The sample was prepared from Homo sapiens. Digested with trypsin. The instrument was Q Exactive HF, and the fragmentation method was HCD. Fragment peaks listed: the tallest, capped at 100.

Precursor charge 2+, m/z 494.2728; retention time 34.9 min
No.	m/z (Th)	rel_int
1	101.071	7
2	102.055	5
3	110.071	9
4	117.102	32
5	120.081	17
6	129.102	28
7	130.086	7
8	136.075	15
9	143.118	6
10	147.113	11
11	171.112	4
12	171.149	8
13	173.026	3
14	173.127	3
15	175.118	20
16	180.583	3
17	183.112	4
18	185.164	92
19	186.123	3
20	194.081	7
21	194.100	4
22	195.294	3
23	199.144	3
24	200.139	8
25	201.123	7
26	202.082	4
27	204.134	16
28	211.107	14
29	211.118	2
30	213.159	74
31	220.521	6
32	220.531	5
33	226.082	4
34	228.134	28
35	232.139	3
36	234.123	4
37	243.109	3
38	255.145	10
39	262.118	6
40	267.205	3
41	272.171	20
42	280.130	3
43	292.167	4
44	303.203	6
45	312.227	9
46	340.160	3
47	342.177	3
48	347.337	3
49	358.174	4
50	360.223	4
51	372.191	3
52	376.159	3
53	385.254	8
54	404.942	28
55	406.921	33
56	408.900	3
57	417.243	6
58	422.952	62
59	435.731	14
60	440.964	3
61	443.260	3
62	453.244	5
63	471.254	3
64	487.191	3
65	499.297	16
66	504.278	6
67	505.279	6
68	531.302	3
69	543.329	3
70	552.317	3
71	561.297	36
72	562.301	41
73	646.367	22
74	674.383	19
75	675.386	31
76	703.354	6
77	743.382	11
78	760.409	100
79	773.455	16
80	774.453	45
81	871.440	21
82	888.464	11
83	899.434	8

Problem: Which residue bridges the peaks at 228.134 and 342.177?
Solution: The gap amounts to 114.043; the matching residue is asparagine (N) at residue mass 114.043.

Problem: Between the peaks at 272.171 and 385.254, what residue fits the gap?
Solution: Measured gap 113.083 versus residue mass 113.084: a match to leucine or isoleucine (L/I).

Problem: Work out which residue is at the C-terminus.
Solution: Arginine (R).

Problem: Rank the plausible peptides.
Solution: VQNFNLPR
Estimated confidence: 99%
Competing matches: none

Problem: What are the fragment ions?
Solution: 101.07 imm Q, 120.08 imm F, 175.12 y1, 200.14 a2, 211.11 b2-NH3, 228.13 b2, 255.15 y2-NH3, 272.17 y2, 342.18 b3, 372.19 y6-NH3^2, 376.16 NFN internal, 385.25 y3, 499.30 y4, 646.37 y5, 743.38 y6-NH3, 760.41 y6, 871.44 y7-NH3, 888.46 y7
Probable second peptide in the scan: LVVLGSGGVGK (2+), giving 147.11 y1, 204.13 y2, 213.16 b2, 303.20 y3, 312.23 b3, 360.22 y4, 417.24 y5, 504.28 y6, 561.30 y7, 674.38 y8, 773.46 y9